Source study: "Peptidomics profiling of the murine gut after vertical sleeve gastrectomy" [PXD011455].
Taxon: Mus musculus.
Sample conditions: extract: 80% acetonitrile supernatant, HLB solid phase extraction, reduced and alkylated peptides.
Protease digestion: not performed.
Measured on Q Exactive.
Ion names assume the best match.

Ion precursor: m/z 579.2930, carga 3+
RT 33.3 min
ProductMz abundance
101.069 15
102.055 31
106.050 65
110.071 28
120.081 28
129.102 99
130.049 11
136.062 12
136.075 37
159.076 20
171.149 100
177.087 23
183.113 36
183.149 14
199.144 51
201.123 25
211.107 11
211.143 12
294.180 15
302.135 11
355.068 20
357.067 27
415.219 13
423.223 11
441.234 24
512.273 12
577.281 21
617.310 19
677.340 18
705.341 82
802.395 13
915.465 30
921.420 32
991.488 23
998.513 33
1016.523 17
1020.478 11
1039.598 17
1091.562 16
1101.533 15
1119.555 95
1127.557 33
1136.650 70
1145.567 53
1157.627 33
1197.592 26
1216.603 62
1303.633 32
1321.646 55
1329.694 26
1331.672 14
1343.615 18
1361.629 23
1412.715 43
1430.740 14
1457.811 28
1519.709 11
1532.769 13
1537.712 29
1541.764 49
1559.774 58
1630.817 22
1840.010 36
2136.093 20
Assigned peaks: {"y1": 106.050, "y2": 177.087, "y6": 617.310, "y12": 1321.646, "y14": 1537.712, "b2": 199.144, "b4": 415.219, "b5": 512.273, "b9": 991.488, "b10": 1119.555, "b11": 1216.603, "b12": 1329.694, "b13": 1430.740, "b14": 1559.774, "b15": 1630.817, "y2-H2O": 159.076, "y12-H2O": 1303.633, "y14-H2O": 1519.709, "b10-H2O": 1101.533, "b13-H2O": 1412.715, "b14-H2O": 1541.764, "a2": 171.149, "a10": 1091.562, "internal VT-H2O": 183.113, "internal PL-CO": 183.149, "internal VT": 201.123, "internal PL": 211.143, "internal TEA": 302.135, "internal PLTE": 441.234, "internal PRADH": 577.281, "internal PRADHQ": 705.341, "E immonium": 102.055, "H immonium": 110.071}
Interpretation: VVTDPRADHQPLTEAS, fairly confident, 95%
Mods: none
Precursor mass error: +2.0 ppm
Intensity explained: 58%
Cleavages seen: 10 of 15
From protein: Small ribosomal subunit protein uS2 (Rpsa, P14206)
Residues: 123-138
Species: Mus musculus